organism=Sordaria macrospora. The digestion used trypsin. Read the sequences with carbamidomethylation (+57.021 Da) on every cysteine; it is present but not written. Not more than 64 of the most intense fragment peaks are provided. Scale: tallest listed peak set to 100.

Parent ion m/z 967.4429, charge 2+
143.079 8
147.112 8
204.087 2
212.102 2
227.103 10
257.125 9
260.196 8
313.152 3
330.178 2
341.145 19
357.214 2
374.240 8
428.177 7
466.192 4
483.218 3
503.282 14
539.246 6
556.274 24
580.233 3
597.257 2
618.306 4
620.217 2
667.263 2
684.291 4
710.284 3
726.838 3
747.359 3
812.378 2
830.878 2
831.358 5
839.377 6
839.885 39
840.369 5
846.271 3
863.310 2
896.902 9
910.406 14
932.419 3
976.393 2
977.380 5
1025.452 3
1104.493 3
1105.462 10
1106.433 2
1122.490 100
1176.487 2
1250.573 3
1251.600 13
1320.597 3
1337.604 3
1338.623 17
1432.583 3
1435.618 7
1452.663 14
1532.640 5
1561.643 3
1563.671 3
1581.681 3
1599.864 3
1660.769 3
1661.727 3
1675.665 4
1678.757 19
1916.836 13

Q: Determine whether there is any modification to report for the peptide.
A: No.

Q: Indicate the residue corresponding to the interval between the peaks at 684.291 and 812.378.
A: With a residue mass of 128.095, lysine (K) matches the gap of 128.087.

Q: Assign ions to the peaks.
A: b2 = 143.079, y1 = 147.112, int(NP) = 212.102, int(PE) = 227.103, b3 = 257.125, y2 = 260.196, int(NSK) = 330.178, int(NPE) = 341.145, y3-NH3 = 357.214, y3 = 374.240, int(PENS) = 428.177, b5-NH3 = 466.192, b5 = 483.218, y4 = 503.282, int(PENSK) = 556.274, b6-NH3 = 580.233, b6 = 597.257, y5 = 618.306, int(PDYED) = 620.217, b7-NH3 = 667.263, b7 = 684.291, y6 = 747.359, b8 = 812.378, y14-NH3^2 = 830.878, y14^2 = 839.377, y7 = 910.406, y8 = 1025.452, y9-H2O = 1104.493, y9-NH3 = 1105.462, y9 = 1122.490, y10 = 1250.573, y11-NH3 = 1320.597, y11 = 1337.604, y13-NH3 = 1563.671

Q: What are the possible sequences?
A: AANPENSKPDYEDENLK
Match probability: 0.99
Other contenders: none

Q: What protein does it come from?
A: ribonuclease Z (SMACR_05302, A0A8S9A0I5), residues 351 to 367.

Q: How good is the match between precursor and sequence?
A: The expected m/z is 967.4423, making the error +0.6 ppm.

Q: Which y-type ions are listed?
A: y1, y2, y3, y4, y5, y6, y7, y8, y9, y10, y11 and y14.

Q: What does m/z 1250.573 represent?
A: That peak, m/z 1250.573, is y10: the last 10 residues (KPDYEDENLK), charge 1+.